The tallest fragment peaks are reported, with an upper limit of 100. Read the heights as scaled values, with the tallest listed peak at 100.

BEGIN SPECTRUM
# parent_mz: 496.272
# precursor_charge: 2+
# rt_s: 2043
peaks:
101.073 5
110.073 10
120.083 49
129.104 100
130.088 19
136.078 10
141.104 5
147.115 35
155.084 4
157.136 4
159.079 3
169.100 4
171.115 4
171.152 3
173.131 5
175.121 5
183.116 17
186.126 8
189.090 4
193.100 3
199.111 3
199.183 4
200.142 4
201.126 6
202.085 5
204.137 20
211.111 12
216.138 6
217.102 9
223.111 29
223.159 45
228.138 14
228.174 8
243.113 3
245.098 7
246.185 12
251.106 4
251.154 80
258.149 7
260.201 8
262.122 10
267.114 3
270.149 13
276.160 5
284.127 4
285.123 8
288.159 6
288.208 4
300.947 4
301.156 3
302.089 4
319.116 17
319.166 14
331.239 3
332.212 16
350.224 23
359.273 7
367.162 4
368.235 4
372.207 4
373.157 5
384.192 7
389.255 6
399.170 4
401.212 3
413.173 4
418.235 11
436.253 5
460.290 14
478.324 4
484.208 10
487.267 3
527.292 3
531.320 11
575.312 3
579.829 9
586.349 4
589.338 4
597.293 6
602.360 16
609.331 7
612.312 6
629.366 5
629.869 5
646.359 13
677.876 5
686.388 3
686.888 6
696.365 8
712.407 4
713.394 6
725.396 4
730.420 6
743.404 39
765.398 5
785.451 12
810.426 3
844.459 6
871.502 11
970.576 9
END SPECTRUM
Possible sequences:
#1 FNQALVDGK (high)
Modified residues: none; Molecular formula: C44H70N12O14; Backbone bonds with an ion: 8 of 8; Neutral mass: 990.529 Da; Residues whose order the peaks leave open: none
Matched peaks: 101.073 Q immonium; 120.083 F immonium; 129.104 y1-H2O; 130.088 y1-NH3; 147.115 y1; 186.126 y2-H2O; 204.137 y2; 245.098 b2-NH3; 262.122 b2; 301.156 y3-H2O; 319.166 y3; 373.157 b3-NH3; 401.212 y4-NH3; 418.235 y4; 487.267 parent-H2O 2+; 531.320 y5; 602.360 y6; 712.407 y7-H2O; 713.394 y7-NH3; 730.420 y7; 844.459 y8

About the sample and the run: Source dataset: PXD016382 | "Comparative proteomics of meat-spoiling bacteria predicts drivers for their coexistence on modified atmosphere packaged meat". Sample conditions: material: bacterial cells; medium: meat simulation medium; time: exponential growth phase. The enzyme used for digestion was trypsin. Spectra were recorded on Q Exactive HF-X using HCD fragmentation.